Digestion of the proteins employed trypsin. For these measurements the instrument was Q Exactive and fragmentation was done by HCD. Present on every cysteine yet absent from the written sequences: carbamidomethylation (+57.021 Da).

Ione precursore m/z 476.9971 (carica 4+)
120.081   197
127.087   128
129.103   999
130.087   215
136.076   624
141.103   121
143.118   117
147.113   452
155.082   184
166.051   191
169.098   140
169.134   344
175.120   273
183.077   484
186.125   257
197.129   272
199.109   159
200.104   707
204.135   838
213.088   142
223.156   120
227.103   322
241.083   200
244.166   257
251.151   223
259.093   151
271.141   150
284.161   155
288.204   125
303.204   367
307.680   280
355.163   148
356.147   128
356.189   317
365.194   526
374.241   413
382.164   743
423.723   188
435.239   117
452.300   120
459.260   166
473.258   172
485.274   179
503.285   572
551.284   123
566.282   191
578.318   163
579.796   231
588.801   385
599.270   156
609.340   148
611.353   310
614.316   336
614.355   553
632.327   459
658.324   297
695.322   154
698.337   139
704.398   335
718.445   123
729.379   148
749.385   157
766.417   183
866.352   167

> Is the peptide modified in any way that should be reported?
No.

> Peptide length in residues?
18 residues in total.

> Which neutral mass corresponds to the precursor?
Result 1903.959 Da; calc: (m/z − 1.00728) × 4.

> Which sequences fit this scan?
- KFSKEEPVSSGPEEAVGK [99%]

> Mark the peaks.
120.08 imm F
129.10 y1-H2O
130.09 y1-NH3
147.11 y1
186.13 y2-H2O
204.14 y2
284.16 internal-PVS
303.20 y3
356.15 internal-EEP
356.19 y7-H2O 2+
365.19 y7 2+
374.24 y4
423.72 b7 2+
473.26 b8 2+
485.27 y5-H2O
503.29 y5
551.28 b10-H2O 2+
579.80 b11-H2O 2+
588.80 b11 2+
614.32 y6-H2O
632.33 y6
729.38 y7
749.39 b6

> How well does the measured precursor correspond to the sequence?
Error in ppm: +3.4 (calculated m/z 476.9955).

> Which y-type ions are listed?
y1, y2, y3, y4, y5, y6 and y7.

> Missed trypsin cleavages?
Number missed: 2, directly after K1 and K4.

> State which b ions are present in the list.
b6, b7, b8 and b11.